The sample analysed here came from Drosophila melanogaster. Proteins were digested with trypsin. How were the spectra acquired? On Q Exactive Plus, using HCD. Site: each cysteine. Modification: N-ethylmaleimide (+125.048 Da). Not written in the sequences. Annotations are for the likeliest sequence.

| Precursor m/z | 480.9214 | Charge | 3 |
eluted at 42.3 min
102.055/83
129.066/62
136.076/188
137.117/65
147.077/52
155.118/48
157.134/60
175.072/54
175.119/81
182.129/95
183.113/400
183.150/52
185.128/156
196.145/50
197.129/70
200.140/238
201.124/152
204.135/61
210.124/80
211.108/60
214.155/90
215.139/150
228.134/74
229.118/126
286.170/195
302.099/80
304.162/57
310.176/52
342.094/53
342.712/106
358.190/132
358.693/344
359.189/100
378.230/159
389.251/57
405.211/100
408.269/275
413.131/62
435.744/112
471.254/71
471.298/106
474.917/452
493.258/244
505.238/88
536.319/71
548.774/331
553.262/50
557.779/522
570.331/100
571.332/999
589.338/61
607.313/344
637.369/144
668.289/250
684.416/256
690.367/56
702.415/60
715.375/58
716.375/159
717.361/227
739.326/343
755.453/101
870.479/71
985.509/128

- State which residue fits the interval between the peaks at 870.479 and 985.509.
  A residue mass of 115.027, that of aspartate (D), matches the observed gap of 115.030.

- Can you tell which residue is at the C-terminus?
  Arginine, symbol R.

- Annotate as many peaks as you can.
  immonium E 102.055; immonium Y 136.076; y1 185.128; a2 200.140; int VE-CO 201.124; b2-H2O 210.124; b2-NH3 211.108; b2 228.134; int VE 229.118; y4^2+ 286.170; int DDA 302.099; b3-NH3 310.176; y5^2+ 342.712; y6^2+ 378.230; y10^3+ 405.211; y3 408.269; y7^2+ 435.744; precursor-H2O^3+ 474.917; y8^2+ 493.258; y9-H2O^2+ 548.774; b5-H2O 553.262; y9^2+ 557.779; y4 571.332; y10^2+ 607.313; b6-H2O 668.289; y5 684.416; b7-H2O 739.326; y6 755.453; y7 870.479; y8 985.509

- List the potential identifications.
  QVVEDDAIYSK[Label:13C(6)15N(2)]R[Label:13C(6)15N(4)]
Estimated confidence: very high, 99%
Alternative assignments: none close